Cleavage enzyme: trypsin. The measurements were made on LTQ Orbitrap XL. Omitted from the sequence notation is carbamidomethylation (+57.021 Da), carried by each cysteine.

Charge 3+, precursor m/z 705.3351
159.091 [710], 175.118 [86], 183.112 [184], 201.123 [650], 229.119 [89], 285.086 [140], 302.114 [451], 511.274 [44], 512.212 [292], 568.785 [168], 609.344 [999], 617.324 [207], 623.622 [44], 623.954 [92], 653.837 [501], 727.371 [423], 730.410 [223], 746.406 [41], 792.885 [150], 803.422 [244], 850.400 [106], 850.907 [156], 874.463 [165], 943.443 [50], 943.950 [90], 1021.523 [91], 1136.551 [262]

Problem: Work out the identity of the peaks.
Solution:
175.12,y1 +R
609.34,y5
746.41,y6 +H
803.42,y7 +G
874.46,y8 +A
1021.52,y9 +F
511.27,y9²⁺
1136.55,y10 +D
568.79,y10²⁺
653.84,y12²⁺ +GI
727.37,y13²⁺ +F
792.89,y14²⁺ +M
850.40,y15²⁺ +D
943.44,y16²⁺ +W
229.12,b2 +EV
512.21,b4-H2O
201.12,a2
302.11,internal WD
159.09,immonium W
850.91,y15²⁺ isotope
943.95,y16²⁺ isotope

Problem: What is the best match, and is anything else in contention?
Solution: EVWDMFGIDFAGHPHLSR (99%)